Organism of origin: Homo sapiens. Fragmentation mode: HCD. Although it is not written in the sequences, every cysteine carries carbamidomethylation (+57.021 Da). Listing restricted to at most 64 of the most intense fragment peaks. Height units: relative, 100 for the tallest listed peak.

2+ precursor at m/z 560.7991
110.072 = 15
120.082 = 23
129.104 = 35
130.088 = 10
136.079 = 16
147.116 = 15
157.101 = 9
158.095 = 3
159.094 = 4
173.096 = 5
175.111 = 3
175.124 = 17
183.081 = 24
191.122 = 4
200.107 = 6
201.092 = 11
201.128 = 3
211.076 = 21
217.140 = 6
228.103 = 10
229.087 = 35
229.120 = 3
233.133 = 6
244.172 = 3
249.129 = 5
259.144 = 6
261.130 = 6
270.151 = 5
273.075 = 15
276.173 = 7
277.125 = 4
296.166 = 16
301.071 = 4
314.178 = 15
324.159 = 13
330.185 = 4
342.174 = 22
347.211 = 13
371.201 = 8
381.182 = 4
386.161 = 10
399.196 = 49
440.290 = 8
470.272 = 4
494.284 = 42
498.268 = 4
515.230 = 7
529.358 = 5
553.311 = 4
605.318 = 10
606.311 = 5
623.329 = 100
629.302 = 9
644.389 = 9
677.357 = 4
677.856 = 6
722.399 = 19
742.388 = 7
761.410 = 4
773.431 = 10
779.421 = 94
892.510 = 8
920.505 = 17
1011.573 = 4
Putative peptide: VELREFAQ[Deamidated]K
Assignment confidence: 70%
Alternative assignments: VELREFAQK selected as M+1 (prob. 10%); another sequence or form (prob. 20%)
Observed mass: 1119.584 Da
Fragment assignments for the leading candidate:
120.08  Imm-F
129.10  y1-H2O+
130.09  y1-NH3+
229.12  b2+
314.18  b5++